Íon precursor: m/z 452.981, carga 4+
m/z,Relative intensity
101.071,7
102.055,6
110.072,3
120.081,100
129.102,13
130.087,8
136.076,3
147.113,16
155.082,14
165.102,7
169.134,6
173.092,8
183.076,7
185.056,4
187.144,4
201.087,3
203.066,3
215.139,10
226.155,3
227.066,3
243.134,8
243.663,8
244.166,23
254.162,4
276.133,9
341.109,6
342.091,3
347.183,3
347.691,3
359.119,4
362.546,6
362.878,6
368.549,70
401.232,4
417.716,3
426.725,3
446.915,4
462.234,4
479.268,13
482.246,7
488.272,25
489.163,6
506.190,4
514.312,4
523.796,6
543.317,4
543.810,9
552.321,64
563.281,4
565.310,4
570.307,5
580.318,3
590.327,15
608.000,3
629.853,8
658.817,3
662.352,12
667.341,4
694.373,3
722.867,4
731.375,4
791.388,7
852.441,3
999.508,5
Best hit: EAFQDDPRFLTARDK
Certainty: 90%
Mods: none
Molecular formula: C79H121N23O26
Protein: Cullin-5 (Cul5, Q9D5V5)
Residues: 357-371
Order taken from the database: E1-A2, P7-L10, T11-D14
Ions assigned:
147.113: y1
590.327: y5
552.321: y9++
368.549: y9+++
667.341: y11++
731.375: y12++
201.087: b2
129.102: y1-H2O
130.087: y1-NH3
543.317: y9-H2O++
543.810: y9-NH3++
722.867: y12-NH3++
183.076: b2-H2O
102.055: a1
173.092: a2
187.144: int(LT-CO)
215.139: int(LT)
254.162: int(PR)
276.133: int(FQ)
359.119: int(QDD)
401.232: int(PRF)
506.190: int(FQDD)
514.312: int(PRFL)
101.071: immonium Q
120.081: immonium F

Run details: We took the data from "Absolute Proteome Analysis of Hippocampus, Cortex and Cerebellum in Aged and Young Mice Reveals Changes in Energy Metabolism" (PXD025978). Sample organism: Mus musculus. Sample details: strain: C57BL/10J; extract: SDS lysate, MED FASP LysC and trypsin digest. Enzymatic digestion was performed using trypsin. Mass spectrometer Q Exactive HF, fragmentation HCD.